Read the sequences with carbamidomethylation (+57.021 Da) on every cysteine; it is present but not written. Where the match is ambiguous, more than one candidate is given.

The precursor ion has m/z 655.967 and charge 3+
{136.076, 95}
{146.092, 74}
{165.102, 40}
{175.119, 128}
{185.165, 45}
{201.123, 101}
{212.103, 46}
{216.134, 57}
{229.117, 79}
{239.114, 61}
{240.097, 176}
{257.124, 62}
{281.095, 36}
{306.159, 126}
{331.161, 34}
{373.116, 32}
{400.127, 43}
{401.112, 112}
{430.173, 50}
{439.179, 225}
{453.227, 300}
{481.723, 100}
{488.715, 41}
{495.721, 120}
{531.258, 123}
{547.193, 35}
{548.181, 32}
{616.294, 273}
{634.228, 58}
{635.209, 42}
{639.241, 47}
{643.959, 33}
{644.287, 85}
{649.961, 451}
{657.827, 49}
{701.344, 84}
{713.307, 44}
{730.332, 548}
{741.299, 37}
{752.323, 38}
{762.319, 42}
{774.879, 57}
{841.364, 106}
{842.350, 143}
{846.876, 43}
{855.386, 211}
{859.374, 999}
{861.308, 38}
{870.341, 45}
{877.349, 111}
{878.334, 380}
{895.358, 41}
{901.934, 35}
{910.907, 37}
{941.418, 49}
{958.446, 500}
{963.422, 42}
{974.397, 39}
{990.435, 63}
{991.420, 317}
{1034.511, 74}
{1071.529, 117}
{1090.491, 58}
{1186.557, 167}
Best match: QQ[+0.9840]CFSKDIVENYFMR, probability 70%
Neutral mass: 1964.879 Da
Annotation:
{136.076, 95} (imm Y)
{146.092, 74} (unassigned)
{165.102, 40} (unassigned)
{175.119, 128} (y1+)
{185.165, 45} (unassigned)
{201.123, 101} (internal DI-CO)
{212.103, 46} (unassigned)
{216.134, 57} (internal SK)
{229.117, 79} (internal DI)
{239.114, 61} (unassigned)
{240.097, 176} (b2-H2O+)
{257.124, 62} (unassigned)
{281.095, 36} (unassigned)
{306.159, 126} (y2+)
{331.161, 34} (internal SKD)
{373.116, 32} (unassigned)
{400.127, 43} (b3-H2O+)
{401.112, 112} (b3-NH3+)
{430.173, 50} (unassigned)
{439.179, 225} (b7-H2O++)
{453.227, 300} (y3+)
{481.723, 100} (unassigned)
{488.715, 41} (unassigned)
{495.721, 120} (b8-H2O++)
{531.258, 123} (unassigned)
{547.193, 35} (b4-H2O+)
{548.181, 32} (b4-NH3+)
{616.294, 273} (y4+)
{634.228, 58} (b5-H2O+)
{635.209, 42} (b5-NH3+)
{639.241, 47} (unassigned)
{643.959, 33} (unassigned)
{644.287, 85} (unassigned)
{649.961, 451} (p-H2O+++)
{657.827, 49} (y10++)
{701.344, 84} (y11++)
{713.307, 44} (y5-NH3+)
{730.332, 548} (y5+)
{741.299, 37} (unassigned)
{752.323, 38} (unassigned)
{762.319, 42} (b6-H2O+)
{774.879, 57} (y12++)
{841.364, 106} (y6-H2O+)
{842.350, 143} (y6-NH3+)
{846.876, 43} (unassigned)
{855.386, 211} (unassigned)
{859.374, 999} (y6+)
{861.308, 38} (unassigned)
{870.341, 45} (unassigned)
{877.349, 111} (b7-H2O+)
{878.334, 380} (b7-NH3+)
{895.358, 41} (b7+)
{901.934, 35} (unassigned)
{910.907, 37} (y14-NH3++)
{941.418, 49} (y7-NH3+)
{958.446, 500} (y7+)
{963.422, 42} (unassigned)
{974.397, 39} (unassigned)
{990.435, 63} (b8-H2O+)
{991.420, 317} (b8-NH3+)
{1034.511, 74} (unassigned)
{1071.529, 117} (y8+)
{1090.491, 58} (b9-NH3+)
{1186.557, 167} (y9+)

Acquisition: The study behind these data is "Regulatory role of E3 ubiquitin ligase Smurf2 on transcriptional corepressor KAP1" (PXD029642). Sample organism: Homo sapiens. Sample details: strain: HEK293T; material: cells; genotype: FLAG-KAP1 overexpression. The digest was prepared with trypsin. Precursors were fragmented using HCD; instrument: Q Exactive.